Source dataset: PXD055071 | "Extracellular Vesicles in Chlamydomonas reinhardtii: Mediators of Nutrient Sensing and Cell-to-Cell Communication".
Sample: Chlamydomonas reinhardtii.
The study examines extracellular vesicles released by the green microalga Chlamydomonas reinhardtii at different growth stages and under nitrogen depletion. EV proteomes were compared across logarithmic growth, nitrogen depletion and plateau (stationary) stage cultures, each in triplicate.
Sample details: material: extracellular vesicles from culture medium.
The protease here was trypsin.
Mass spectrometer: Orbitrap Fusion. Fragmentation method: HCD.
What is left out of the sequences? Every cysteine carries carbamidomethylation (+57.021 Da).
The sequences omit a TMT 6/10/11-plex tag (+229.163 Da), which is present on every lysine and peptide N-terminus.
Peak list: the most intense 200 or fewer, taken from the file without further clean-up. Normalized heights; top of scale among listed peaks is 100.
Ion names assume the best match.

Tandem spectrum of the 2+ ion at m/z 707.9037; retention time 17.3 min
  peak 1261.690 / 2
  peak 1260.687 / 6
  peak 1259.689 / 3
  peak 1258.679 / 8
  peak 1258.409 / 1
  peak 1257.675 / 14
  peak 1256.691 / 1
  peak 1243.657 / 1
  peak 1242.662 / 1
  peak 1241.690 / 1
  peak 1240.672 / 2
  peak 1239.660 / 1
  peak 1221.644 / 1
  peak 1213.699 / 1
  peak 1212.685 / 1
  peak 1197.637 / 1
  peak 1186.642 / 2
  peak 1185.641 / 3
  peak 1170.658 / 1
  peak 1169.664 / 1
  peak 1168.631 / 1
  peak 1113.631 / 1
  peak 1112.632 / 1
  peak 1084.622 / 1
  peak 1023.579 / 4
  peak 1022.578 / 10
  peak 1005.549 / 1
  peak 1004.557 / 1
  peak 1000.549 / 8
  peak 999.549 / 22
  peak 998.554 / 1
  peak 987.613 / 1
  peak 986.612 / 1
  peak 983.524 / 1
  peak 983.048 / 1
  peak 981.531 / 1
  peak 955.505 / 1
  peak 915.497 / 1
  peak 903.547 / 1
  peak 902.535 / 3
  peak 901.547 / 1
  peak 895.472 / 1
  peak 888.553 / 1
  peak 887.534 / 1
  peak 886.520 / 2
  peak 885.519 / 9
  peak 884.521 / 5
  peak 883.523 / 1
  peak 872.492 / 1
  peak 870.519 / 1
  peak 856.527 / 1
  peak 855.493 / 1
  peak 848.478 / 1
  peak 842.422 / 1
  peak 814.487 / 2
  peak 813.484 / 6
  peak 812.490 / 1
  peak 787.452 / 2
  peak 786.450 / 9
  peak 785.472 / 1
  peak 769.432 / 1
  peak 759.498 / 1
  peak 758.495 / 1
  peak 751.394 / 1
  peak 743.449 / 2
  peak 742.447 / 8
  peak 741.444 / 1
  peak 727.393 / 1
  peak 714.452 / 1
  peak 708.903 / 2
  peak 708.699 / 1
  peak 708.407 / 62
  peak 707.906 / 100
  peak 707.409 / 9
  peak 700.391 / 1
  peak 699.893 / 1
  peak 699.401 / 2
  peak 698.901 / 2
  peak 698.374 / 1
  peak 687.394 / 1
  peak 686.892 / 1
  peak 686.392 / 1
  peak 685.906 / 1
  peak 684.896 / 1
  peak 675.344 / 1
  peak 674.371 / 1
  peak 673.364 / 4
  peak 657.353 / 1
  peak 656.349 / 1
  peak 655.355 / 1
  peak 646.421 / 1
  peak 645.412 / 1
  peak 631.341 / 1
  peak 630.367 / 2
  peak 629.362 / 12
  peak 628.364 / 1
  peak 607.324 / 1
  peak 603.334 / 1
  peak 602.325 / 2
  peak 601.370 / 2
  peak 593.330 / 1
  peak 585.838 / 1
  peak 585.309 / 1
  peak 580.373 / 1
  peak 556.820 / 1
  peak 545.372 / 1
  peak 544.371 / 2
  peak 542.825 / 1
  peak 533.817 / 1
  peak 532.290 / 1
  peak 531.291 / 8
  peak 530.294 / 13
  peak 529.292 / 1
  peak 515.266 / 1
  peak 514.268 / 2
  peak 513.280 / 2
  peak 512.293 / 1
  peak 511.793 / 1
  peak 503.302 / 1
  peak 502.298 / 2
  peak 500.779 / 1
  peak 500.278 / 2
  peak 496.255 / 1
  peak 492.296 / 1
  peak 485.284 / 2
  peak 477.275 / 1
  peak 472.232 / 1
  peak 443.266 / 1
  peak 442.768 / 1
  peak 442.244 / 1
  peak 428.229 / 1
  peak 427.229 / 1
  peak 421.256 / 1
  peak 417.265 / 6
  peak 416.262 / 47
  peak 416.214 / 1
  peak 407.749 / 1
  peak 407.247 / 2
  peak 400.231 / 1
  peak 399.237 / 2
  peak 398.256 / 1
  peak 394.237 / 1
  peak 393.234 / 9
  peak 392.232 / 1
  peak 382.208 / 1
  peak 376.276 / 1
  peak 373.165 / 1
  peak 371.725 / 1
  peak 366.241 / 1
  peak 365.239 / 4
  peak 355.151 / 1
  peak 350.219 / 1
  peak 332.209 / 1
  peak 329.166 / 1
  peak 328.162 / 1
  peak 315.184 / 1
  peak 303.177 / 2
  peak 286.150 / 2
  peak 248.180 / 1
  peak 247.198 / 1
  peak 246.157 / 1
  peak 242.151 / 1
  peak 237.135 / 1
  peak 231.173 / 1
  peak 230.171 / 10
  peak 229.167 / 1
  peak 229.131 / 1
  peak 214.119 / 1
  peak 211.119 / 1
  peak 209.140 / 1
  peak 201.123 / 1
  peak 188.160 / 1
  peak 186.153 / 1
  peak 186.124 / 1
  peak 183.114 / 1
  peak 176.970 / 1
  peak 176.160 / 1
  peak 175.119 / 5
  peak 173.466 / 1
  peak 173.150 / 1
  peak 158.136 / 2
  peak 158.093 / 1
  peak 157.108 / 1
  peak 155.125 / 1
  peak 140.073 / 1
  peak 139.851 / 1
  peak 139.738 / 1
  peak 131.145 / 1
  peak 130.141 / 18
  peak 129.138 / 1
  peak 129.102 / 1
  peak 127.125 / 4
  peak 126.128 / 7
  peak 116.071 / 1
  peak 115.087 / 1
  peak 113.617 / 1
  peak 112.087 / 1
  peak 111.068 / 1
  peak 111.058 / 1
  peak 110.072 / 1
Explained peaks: y1 175.119, y2 246.157, y3 303.177, y4 416.262, y6 602.325, y7 673.364, y8 786.450, y9 885.519, y10 1022.578, y10++ 511.793, b1 393.234, b2 530.294, b3 629.362, b4 742.447, b5 813.484, b5++ 407.247, b6 884.521, b6++ 442.768, b7 999.549, b7++ 500.278, b8 1112.632, b8++ 556.820, b9 1169.664, y1-H2O 157.108, y1-NH3 158.093, y2-NH3 229.131, y3-NH3 286.150, y4-NH3 399.237, y5-NH3 514.268, y10-NH3 1005.549, b7-H2O 981.531, a1 365.239, a2 502.298, a3 601.370, a4 714.452, a6 856.527, precursor-H2O++ 698.901, precursor++ 707.906, int. HV-CO 209.140, int. HV 237.135, int. LGA 242.151, int. HVL 350.219, int. HVLA 421.256, H immonium 110.072, R-NH3 immonium 112.087, intact tag 230.171, tag reporter 126.128, tag reporter 127.125, tag reporter 129.138, tag reporter 130.141, tag reporter 131.145, intact tag isotope 231.173, a1 isotope 366.241, b1 isotope 394.237, b5++ isotope 407.749, y4 isotope 417.265, b6++ isotope 443.266, b7++ isotope 500.779, a2 isotope 503.302, y10++ isotope 512.293, y5-NH3 isotope 515.266, b3 isotope 630.367, y7 isotope 674.371, precursor-H2O++ isotope 699.401, precursor++ isotope 708.407, precursor++ 2nd isotope 708.903, b4 isotope 743.449, y8 isotope 787.452, b5 isotope 814.487, y9 isotope 886.520, b7 isotope 1000.549, y10 isotope 1023.579, b8 isotope 1113.631, b9 isotope 1170.658
Rank 1: YHVLAAN(deam)LGAR
Chance of being right: 99%
Matched intensity: 79% | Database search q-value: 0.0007 | Neutral mass: 1413.793 Da | Order not shown by the fragments: none